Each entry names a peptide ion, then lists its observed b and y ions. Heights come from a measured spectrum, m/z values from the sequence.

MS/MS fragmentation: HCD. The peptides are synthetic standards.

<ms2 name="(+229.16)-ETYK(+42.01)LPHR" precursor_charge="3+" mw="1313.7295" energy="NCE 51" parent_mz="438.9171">
<mz>156.593 175.119 205.119 312.178 359.213 409.231 460.260 522.315 623.324</mz>
<intensity>2 100 3 25 79 45 44 4 9</intensity>
<assignment>"y2²⁺" "y1" "y3²⁺" "y2" "b1" "y3" "b2" "y4" "b3"</assignment>
</ms2>

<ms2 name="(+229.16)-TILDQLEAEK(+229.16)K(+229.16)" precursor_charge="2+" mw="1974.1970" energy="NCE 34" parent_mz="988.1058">
<mz>331.218 376.276 444.302 531.832 557.386 588.374 652.403 672.413 709.916 733.534 766.458 800.472 823.000 862.576 913.556 933.613 1042.598 1062.656 1113.635 1175.740 1242.678 1303.799 1418.826 1531.910 1644.994</mz>
<intensity>43 32 46 5 32 4 45 100 7 37 8 47 10 17 17 37 21 21 8 12 8 31 13 10 5</intensity>
<assignment>"b1" "y1" "b2" "y5²⁺" "b3" "y6²⁺" "y7²⁺" "b4" "y8²⁺" "y2" "y9²⁺" "b5" "y10²⁺" "y3" "b6" "y4" "b7" "y5" "b8" "y6" "b9" "y7" "y8" "y9" "y10"</assignment>
</ms2>

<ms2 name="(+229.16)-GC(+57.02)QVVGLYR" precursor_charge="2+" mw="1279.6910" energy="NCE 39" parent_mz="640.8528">
<mz>175.119 287.192 338.182 447.222 451.266 508.288 575.281 607.356 674.349 706.425 773.418 830.439 834.483 943.523 994.514 1106.587</mz>
<intensity>100 16 18 13 3 12 39 9 38 6 16 35 5 13 3 5</intensity>
<assignment>"y1" "b1" "y2" "b2" "y3" "y4" "b3" "y5" "b4" "y6" "b5" "b6" "y7" "b7" "y8" "b8"</assignment>
</ms2>

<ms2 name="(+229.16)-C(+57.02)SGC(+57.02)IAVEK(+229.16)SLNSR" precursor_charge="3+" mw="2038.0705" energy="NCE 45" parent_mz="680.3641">
<mz>175.119 262.151 376.194 390.201 467.288 477.233 489.278 531.809 534.254 576.310 581.343 616.862 673.404 694.285 732.391 753.419 775.907 807.369 825.446 878.406 889.471 933.568 977.475 1062.610 1106.517 1161.679 1232.716</mz>
<intensity>100 11 9 28 9 11 14 3 32 19 5 7 15 86 5 6 5 33 5 37 5 6 14 12 12 10 15</intensity>
<assignment>"y1" "y2" "y3" "b1" "y6²⁺" "b2" "y4" "y7²⁺" "b3" "y5" "y8²⁺" "y9²⁺" "y10²⁺" "b4" "b9²⁺" "y11²⁺" "b10²⁺" "b5" "y13²⁺" "b6" "b12²⁺" "y6" "b7" "y7" "b8" "y8" "y9"</assignment>
</ms2>